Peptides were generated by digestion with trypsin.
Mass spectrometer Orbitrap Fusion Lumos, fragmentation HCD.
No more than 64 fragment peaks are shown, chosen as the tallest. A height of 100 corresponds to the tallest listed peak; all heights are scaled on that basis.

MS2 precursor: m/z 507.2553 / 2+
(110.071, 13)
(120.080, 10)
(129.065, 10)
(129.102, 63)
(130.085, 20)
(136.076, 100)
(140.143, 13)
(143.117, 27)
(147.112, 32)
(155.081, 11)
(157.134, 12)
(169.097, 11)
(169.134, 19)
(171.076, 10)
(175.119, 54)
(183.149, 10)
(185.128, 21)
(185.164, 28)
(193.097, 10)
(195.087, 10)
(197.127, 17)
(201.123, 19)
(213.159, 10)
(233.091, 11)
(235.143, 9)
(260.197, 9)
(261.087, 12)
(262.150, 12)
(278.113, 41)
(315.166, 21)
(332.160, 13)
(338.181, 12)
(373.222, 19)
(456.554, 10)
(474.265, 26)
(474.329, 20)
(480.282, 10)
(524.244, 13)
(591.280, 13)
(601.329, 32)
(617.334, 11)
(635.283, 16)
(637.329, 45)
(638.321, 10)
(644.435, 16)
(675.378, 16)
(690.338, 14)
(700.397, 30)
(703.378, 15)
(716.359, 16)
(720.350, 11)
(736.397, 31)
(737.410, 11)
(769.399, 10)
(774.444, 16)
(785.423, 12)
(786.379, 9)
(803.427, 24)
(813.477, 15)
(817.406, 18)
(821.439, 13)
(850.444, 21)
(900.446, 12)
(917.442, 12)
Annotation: y1 (175.119) | y4 (474.265) | y5 (637.329) | y6 (736.397) | y7 (850.444) | b2 (278.113) | b2-NH3 (261.087) | immonium Y (136.076)
What it could be:
1) YNVYVAER (prob. 99%)
Modified residues: none | Molecular formula: C46H68N12O14 | Calculated mass: 1012.4978 Da | Matched intensity: 27% | Cleavages seen: 5 of 7 | Precursor neutral mass: 1012.496 Da | Specificity: one end was not made by the enzyme